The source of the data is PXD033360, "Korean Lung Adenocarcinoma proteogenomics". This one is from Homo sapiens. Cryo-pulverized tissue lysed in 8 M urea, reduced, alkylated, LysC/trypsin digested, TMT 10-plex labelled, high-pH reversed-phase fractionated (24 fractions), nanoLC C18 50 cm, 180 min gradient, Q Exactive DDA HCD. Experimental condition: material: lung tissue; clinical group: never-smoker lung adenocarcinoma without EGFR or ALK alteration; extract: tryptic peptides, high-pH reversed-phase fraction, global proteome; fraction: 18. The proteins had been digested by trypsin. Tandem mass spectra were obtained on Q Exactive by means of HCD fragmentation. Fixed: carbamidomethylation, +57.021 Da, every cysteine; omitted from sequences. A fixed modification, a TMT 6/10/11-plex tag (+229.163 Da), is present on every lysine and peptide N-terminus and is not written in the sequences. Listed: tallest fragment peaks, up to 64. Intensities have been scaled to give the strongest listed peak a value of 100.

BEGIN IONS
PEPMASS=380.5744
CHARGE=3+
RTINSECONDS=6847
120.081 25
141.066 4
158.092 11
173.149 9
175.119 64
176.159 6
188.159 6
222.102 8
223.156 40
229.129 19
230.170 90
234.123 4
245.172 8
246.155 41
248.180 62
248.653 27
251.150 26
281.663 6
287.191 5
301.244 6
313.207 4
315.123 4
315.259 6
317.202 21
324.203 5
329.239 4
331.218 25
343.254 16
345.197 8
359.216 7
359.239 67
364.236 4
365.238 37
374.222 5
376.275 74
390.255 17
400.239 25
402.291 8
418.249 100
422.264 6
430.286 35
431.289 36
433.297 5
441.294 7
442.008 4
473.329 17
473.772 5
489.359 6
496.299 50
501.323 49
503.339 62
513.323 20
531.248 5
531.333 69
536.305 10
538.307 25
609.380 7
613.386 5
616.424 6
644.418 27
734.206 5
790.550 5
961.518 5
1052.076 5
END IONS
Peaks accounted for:
175.119 y1
246.155 y2
359.239 y3
496.299 y4
248.653 y4(2+)
609.380 y5
331.218 b1
418.249 b2
531.333 b3
644.418 b4
158.092 y1-17
229.129 y2-17
400.239 b2-18
513.323 b3-18
390.255 a2
503.339 a3
616.424 a4
223.156 internal LH-28
251.150 internal LH
364.236 internal LLH
230.170 whole tag
Best match: TSLLHIAR
Certainty: 99%
Could also be: none
PTMs: only the fixed ones | Share of listed intensity explained: 58% | Protein match: DENN domain-containing protein 4C (DENND4C, Q5VZ89) | Precursor neutral mass: 1138.701 Da | Residues whose order the peaks leave open: none